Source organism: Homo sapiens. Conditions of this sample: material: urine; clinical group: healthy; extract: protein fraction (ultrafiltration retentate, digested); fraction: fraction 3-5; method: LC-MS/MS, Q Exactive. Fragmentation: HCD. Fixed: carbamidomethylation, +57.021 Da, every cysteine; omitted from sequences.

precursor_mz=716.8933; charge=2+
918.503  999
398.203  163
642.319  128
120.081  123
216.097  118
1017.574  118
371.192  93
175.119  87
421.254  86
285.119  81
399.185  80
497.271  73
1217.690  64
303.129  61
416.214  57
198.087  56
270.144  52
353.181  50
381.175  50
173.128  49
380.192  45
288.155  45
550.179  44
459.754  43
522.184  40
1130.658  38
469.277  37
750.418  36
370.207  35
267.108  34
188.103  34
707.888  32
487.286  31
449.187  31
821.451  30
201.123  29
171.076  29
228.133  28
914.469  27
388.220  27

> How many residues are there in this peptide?
The peptide has 13 residues.

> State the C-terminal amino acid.
Arginine [R].

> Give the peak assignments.
mz,ion
120.08,imm. F
173.13,internal SL-CO
175.12,y1
188.10,a2
198.09,b2-H2O
201.12,internal SL
216.10,b2
270.14,internal SSL-H2O
285.12,b3-H2O
288.16,internal SSL
303.13,b3
388.22,a4
398.20,b4-H2O
399.19,b4-NH3
416.21,b4
421.25,y3
459.75,y8²⁺
497.27,b5-H2O
707.89,p-H2O²⁺
750.42,y6
821.45,y7
918.50,y8
1017.57,y9
1130.66,y10
1217.69,y11

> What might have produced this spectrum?
1. QSSLVPALTDFVR (confidence 99%)